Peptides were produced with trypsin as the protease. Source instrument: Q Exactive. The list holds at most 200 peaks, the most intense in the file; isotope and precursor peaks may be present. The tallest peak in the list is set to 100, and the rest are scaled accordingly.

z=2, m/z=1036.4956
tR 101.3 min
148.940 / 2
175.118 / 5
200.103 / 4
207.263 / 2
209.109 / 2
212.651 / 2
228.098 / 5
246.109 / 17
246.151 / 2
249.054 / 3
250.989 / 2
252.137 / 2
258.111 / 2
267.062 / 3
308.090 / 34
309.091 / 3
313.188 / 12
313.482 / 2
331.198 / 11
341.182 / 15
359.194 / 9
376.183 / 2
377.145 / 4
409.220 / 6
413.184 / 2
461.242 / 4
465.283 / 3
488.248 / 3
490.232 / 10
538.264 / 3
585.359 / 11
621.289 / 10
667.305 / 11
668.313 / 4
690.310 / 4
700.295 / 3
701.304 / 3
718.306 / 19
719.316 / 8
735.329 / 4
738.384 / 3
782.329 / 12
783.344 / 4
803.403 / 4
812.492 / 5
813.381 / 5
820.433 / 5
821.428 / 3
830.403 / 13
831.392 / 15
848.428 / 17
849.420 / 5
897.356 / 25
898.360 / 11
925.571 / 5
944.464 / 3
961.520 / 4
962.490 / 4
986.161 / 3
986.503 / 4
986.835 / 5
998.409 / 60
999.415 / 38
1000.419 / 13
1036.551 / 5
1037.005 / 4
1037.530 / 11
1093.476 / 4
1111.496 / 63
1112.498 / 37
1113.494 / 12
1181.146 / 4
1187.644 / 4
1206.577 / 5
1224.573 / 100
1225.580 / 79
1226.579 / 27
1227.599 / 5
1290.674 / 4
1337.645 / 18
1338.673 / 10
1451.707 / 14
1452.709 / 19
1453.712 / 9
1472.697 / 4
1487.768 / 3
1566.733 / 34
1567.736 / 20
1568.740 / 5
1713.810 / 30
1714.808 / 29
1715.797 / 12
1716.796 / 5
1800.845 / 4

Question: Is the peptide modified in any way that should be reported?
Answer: No, none to report.

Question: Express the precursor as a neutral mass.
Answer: The calculation (m/z − 1.00728) × 2 returns 2070.977 Da.

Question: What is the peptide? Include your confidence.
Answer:
* SGTIFDNILLTDDEEYAR, probability 0.99

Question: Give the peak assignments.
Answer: y1 at 175.118, b3-H2O at 228.098, b3 at 246.109, a4 at 331.198, b4-H2O at 341.182, b4 at 359.194, int FDN at 377.145, y3 at 409.220, b5-H2O at 488.248, int IFDN at 490.232, y4 at 538.264, b6 at 621.289, y5 at 667.305, y5 13C at 668.313, b7-NH3 at 718.306, b7-NH3 13C at 719.316, b7 at 735.329, y6 at 782.329, b8-H2O at 830.403, b8-NH3 at 831.392, b8 at 848.428, y7 at 897.356, y7 13C at 898.360, b9-NH3 at 944.464, y8 at 998.409, y8 13C at 999.415, y8 13C2 at 1000.419, y9-H2O at 1093.476, y9 at 1111.496, y9 13C at 1112.498, y9 13C2 at 1113.494, y10-H2O at 1206.577, y10 at 1224.573, y10 13C at 1225.580, y10 13C2 at 1226.579, b12 at 1290.674, y11 at 1337.645, y12 at 1451.707, y12 13C at 1452.709, y12 13C2 at 1453.712, y13 at 1566.733, y13 13C at 1567.736, y13 13C2 at 1568.740, y14 at 1713.810, y14 13C at 1714.808, y14 13C2 at 1715.797, y14 13C3 at 1716.796

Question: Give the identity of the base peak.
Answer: The ion y10 gives the peak at m/z 1224.573; it corresponds to the last 10 residues (LLTDDEEYAR), charge 1+.

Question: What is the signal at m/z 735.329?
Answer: Peak at m/z 735.329, assigned b7: the first 7 residues (SGTIFDN), charge 1+.